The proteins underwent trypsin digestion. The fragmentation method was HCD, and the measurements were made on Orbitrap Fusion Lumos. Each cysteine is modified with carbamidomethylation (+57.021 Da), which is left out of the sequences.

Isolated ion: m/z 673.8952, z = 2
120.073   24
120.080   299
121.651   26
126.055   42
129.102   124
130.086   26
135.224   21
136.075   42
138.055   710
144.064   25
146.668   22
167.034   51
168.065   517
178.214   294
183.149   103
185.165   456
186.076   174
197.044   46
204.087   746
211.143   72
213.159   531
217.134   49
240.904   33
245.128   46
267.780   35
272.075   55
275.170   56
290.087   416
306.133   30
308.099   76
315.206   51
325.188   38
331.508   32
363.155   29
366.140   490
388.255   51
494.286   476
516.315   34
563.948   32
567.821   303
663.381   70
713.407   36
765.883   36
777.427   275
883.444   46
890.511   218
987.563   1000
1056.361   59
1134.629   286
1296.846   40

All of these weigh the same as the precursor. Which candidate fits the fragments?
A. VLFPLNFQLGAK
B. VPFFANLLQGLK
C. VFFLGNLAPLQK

Option: A; peptide: VLFPLNFQLGAK. Matched b and y ions by option: 11 for A, 0 for B and 2 for C.

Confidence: almost certain, 99%
Marked peaks: 120.080 F immonium; 129.102 y1-H2O; 130.086 y1-NH3; 183.149 int PL-CO; 185.165 a2; 211.143 int PL; 213.159 b2; 217.134 int FP-CO; 245.128 int FP; 275.170 y3; 325.188 int PLN; 388.255 y4; 494.286 y9++; 516.315 y5; 567.821 y10++; 663.381 y6; 777.427 y7; 890.511 y8; 987.563 y9; 1134.629 y10